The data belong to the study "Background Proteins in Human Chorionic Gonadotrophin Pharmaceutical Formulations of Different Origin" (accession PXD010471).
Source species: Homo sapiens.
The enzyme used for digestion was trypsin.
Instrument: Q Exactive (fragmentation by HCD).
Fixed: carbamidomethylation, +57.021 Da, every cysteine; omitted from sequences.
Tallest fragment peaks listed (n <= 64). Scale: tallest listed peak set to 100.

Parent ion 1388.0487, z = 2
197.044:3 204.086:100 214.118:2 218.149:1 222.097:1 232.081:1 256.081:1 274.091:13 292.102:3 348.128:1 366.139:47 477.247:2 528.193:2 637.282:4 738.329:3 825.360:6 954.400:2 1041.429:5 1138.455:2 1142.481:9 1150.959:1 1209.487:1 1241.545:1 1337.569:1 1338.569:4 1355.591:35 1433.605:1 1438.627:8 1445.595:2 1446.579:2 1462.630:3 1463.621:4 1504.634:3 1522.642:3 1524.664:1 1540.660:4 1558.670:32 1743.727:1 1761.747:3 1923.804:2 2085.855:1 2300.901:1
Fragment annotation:
y2 218.149
y4 477.247
y5 637.282
y6 738.329
y7 825.360
y8 954.400
y9 1041.429
y10 1142.481
y11 1241.545
b2 214.118
b10 1138.455
b11 1209.487
ox HexNAc 204.086
ox HexHexNAc 366.139
ox Hex2HexNAc 528.193
Y0 1355.591
Y1 1558.670
Y2 1761.747
Y3 1923.804
Y4 2085.855
Call: NVTSESTCCVAK with an N-glycan of about 1419 Da, composition not settled
Probability: 0.90
Precursor neutral mass: 2774.083 Da